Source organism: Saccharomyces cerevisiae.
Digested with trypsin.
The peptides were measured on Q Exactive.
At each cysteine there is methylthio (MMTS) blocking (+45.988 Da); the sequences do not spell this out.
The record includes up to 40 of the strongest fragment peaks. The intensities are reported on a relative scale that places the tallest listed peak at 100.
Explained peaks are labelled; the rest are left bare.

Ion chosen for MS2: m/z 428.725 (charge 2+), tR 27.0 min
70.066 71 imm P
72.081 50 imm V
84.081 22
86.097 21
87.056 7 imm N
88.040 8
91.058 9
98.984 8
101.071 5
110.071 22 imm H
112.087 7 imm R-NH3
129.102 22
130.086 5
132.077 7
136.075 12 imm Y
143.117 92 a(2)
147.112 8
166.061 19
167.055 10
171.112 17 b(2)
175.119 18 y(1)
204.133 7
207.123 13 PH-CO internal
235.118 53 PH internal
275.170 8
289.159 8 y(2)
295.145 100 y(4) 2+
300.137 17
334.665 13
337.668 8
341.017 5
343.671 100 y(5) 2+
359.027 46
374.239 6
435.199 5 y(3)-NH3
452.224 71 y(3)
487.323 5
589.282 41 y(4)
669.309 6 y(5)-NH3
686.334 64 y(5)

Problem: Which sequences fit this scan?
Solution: AVPHYNR - 0.99

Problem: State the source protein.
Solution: Large ribosomal subunit protein uL23 (RPL25, P04456), residues 50 to 56.